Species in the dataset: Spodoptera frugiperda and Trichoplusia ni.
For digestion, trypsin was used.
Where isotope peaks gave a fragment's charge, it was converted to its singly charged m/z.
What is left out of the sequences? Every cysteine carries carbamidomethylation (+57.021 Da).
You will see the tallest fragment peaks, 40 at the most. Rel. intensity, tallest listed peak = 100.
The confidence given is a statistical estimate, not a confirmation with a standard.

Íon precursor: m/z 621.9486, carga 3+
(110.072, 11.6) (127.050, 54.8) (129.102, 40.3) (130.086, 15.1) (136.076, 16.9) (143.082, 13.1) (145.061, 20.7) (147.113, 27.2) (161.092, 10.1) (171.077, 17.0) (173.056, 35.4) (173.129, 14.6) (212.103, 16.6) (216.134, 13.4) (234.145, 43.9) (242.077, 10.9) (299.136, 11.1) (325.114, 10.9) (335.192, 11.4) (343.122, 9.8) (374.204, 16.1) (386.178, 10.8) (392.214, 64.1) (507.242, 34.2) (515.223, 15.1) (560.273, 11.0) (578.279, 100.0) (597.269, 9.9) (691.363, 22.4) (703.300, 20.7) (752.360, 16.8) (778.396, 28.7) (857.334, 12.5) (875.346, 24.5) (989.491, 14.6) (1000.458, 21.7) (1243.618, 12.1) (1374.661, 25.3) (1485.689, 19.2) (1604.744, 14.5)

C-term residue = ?
That is lysine (K).

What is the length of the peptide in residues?
Its length is 18 residues.

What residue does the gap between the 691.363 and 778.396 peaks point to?
The residue matching the gap of 87.033 is serine (S), residue mass 87.032.

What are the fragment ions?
{"y1-H2O": 129.102, "y1-NH3": 130.086, "a2": 145.061, "y1": 147.113, "b2": 173.056, "int(PN)": 212.103, "y2-H2O": 216.134, "y2": 234.145, "b3-H2O": 242.077, "int(PNS)": 299.136, "y3": 335.192, "b4-H2O": 343.122, "y4-H2O": 374.204, "int(NRD)": 386.178, "y4": 392.214, "y5": 507.242, "int(ENRD)": 515.223, "y6-H2O": 560.273, "y6": 578.279, "y7": 691.363, "y14++": 752.360, "y8": 778.396, "b8-H2O": 857.334, "b8": 875.346, "y10": 989.491, "y13": 1374.661, "y14-H2O": 1485.689, "y15": 1604.744}

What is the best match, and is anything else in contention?
GDSTENRDPNSIAN(deam)GTSK (prob. 0.99)